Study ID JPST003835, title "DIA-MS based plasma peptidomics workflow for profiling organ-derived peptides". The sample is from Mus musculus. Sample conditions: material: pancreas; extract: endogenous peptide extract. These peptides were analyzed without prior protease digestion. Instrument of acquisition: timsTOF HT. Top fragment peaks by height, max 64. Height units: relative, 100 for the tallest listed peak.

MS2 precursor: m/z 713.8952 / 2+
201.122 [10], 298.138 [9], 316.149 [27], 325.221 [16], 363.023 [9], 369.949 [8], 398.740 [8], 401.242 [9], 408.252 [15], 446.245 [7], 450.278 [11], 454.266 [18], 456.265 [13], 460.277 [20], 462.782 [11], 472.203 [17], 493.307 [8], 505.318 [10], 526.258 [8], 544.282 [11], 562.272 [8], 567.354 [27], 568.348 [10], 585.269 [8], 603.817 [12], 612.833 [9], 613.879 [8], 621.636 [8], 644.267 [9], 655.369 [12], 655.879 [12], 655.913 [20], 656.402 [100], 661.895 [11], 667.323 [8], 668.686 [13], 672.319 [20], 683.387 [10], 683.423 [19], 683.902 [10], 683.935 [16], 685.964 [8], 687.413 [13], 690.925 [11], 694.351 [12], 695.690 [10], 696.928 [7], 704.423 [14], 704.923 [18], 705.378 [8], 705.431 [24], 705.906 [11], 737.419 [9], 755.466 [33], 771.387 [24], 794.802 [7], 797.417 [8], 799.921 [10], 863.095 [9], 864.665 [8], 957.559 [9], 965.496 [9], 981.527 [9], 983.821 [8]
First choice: LSDLNEVPVKELA, confident, 99%
Modifications: none
Molecular formula: C63H107N15O22
Calculated mass: 1425.7715 Da
Error: +3.0 ppm
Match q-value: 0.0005
Species: Mus musculus
Measured neutral mass: 1425.776 Da
Peak labels:
b2	201.122
b3-H2O	298.138
b3	316.149
int PVK	325.221
int PVKE	454.266
y4	460.277
int DLNE	472.203
b5-NH3	526.258
int PVKEL	567.354
b11-H2O^2	603.817
b11^2	612.833
y6	656.402
b6	672.319
precursor-NH3^2	705.378
y7	755.466
b7	771.387
y9-NH3	981.527